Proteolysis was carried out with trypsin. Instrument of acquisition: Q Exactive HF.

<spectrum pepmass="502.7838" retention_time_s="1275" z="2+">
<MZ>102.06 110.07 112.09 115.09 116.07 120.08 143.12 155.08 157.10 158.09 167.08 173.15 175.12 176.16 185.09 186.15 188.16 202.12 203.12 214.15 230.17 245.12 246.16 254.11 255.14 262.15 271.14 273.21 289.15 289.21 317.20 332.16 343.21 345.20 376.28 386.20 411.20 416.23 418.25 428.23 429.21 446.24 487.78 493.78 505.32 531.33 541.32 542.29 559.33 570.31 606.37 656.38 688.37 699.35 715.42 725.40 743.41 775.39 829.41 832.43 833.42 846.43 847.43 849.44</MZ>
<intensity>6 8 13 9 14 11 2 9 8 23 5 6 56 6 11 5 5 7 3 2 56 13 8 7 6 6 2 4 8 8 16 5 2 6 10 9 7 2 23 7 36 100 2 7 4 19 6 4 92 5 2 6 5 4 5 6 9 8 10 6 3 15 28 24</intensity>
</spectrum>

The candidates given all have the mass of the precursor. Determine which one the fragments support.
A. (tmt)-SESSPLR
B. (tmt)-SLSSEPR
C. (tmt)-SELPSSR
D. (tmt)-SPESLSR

The answer is C, (tmt)-SELPSSR. Counting the matched b and y ions gives 5 for A, 3 for B, 8 for C and 5 for D.

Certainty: confident, 99%
Explained peaks:
b2: 446.24
b3: 559.33
y1: 175.12
cleaved tag: 230.17
y4-NH3: 429.21
y1-NH3: 158.09
a2: 418.25
a3: 531.33
b1: 317.20
Imm-R-NH3: 112.09
y2-NH3: 245.12
PS internal: 185.09
b5: 743.41
a1: 289.21
PS-CO internal: 157.10
b2-H2O: 428.23
precursor-H2O²⁺: 493.78
y2: 262.15
b4: 656.38
b5-H2O: 725.40
Imm-E: 102.06
b3-H2O: 541.32
y6: 688.37
y3-NH3: 332.16
a5: 715.42
PS-H2O internal: 167.08
y5-NH3: 542.29